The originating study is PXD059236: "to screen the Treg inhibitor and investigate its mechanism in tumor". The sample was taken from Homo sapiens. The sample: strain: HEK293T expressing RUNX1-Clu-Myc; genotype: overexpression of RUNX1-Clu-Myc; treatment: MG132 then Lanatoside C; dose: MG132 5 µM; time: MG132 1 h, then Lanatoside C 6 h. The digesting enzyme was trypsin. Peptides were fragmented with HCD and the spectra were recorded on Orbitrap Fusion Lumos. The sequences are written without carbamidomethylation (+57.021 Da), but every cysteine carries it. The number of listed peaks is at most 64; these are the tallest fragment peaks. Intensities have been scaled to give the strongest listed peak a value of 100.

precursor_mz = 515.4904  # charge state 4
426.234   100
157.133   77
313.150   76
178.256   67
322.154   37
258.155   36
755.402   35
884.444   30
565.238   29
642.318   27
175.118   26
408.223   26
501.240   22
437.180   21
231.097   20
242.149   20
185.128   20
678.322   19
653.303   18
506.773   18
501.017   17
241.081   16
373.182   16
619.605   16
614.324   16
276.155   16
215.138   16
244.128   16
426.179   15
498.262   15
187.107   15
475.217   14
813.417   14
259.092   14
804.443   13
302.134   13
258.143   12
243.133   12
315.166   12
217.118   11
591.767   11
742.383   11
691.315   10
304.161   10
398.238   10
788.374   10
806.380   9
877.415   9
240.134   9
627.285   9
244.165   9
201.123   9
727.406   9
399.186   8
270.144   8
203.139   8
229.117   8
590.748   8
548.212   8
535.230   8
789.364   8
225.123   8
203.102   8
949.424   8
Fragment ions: [(175.118, "y_1 +R"), (322.154, "y_2 +M[+15.9949]"), (437.180, "y_3 +D"), (565.238, "y_4 +Q"), (678.322, "y_5 +I"), (806.380, "y_6 +Q"), (877.415, "y_7 +A"), (185.128, "b_2 +AL"), (591.767, "b_10(2+)"), (627.285, "b_11(2+) +A"), (691.315, "b_12(2+) +Q"), (258.155, "y_2-CH4SO"), (373.182, "y_3-CH4SO"), (501.240, "y_4-CH4SO"), (548.212, "y_4-NH3"), (614.324, "y_5-CH4SO"), (742.383, "y_6-CH4SO"), (788.374, "y_6-H2O"), (813.417, "y_7-CH4SO"), (157.133, "a_2")]
Leading candidate: ALEEETKN[+0.9840]HEAQIQDM[+15.9949]R (confidence 0.90)
Modified residues: deamidation on N8 and oxidation on M16 | Calculated mass: 2057.9324 Da | Precursor mass error: +0.0 ppm | Backbone bonds with an ion: 8 of 16 | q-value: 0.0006